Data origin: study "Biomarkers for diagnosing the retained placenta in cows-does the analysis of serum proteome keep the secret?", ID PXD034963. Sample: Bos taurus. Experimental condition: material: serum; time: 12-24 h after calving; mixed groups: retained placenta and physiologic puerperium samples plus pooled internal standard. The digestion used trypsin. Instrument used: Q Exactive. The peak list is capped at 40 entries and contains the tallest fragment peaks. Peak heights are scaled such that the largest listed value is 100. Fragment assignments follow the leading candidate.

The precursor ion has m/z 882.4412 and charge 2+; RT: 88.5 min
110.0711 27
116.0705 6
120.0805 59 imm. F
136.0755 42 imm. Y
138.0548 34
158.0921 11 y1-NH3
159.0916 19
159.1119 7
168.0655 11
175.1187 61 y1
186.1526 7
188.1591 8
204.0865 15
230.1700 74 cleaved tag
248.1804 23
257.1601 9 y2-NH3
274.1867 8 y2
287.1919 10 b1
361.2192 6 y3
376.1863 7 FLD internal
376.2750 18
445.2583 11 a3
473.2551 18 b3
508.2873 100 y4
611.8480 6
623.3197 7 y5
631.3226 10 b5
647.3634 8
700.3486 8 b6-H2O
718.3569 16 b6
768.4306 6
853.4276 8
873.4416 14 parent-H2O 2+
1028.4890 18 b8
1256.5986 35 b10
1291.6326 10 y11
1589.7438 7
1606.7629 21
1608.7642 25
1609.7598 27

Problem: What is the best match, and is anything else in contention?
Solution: [+229.1629]-GGEGTSYFLDFSVR
Assignment confidence: 0.99

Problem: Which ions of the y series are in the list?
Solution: y1, y2, y3, y4, y5 and y11.

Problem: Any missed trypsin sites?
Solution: None.

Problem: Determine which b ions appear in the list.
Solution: b1, b3, b5, b6, b8 and b10.